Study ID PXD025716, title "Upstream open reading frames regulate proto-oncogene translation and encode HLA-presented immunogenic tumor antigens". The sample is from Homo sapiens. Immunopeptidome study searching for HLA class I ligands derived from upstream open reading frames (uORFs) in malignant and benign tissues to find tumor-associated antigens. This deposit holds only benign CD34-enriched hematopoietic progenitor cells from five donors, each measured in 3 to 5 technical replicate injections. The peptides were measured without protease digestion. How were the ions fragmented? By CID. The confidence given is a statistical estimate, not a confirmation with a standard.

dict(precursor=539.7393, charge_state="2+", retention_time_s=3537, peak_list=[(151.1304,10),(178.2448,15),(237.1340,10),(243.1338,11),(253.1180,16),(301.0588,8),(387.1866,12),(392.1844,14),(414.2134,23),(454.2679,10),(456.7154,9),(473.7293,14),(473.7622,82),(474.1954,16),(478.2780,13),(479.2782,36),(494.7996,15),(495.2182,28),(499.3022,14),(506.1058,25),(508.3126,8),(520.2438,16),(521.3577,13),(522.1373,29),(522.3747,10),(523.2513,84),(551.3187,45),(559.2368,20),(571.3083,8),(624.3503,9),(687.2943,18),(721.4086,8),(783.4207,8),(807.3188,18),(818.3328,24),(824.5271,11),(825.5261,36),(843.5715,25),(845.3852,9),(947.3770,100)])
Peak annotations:
- y2-H2O+, 243.1338
- b4+, 387.1866
- y3+, 392.1844
- y4+, 520.2438
- b6+, 559.2368
- b7+, 687.2943
- y7+, 807.3188
- b8+, 818.3328
- b9+, 947.3770
Putative peptide: SALDGDQMEL [0.99]
Chemical formula: C43H71N11O19S | Theoretical neutral mass: 1077.4648 Da | Mass error: -0.7 ppm | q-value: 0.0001 | Protein match: Heterogeneous nuclear ribonucleoprotein U (HNRNPU, Q00839)